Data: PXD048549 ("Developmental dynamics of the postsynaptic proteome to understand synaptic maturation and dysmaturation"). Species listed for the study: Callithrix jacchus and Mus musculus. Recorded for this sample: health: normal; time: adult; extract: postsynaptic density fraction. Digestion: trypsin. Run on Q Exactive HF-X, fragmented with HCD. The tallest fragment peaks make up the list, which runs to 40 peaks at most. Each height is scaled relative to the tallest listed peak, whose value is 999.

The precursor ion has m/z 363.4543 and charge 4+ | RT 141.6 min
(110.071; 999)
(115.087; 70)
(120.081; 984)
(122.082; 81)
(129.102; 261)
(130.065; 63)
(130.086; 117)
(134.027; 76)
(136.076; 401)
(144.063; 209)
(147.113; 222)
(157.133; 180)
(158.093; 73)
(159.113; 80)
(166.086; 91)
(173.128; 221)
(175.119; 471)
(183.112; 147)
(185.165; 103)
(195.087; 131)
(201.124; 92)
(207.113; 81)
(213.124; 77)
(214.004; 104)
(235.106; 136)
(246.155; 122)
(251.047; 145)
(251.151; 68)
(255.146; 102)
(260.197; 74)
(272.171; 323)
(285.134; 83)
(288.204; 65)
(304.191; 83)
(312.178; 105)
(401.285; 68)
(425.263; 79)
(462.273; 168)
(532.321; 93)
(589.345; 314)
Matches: {"ALGGC(cm)TRPHVILR": "90%"}
Chemical formula: C62H107N21O17S
Monoisotopic mass: 1449.7875 Da
Cleavages seen: 3 of 12
From protein: tRNA (34-2'-O)-methyltransferase regulator WDR6 (WDR6, F7F5V2)
Location: 714-726
Precursor neutral mass: 1449.788 Da
Stretches of unproven order: A1-V10
Marked peaks:
110.071 imm H
175.119 y1
157.133 a2
158.093 y1-NH3
401.285 y3
288.204 y2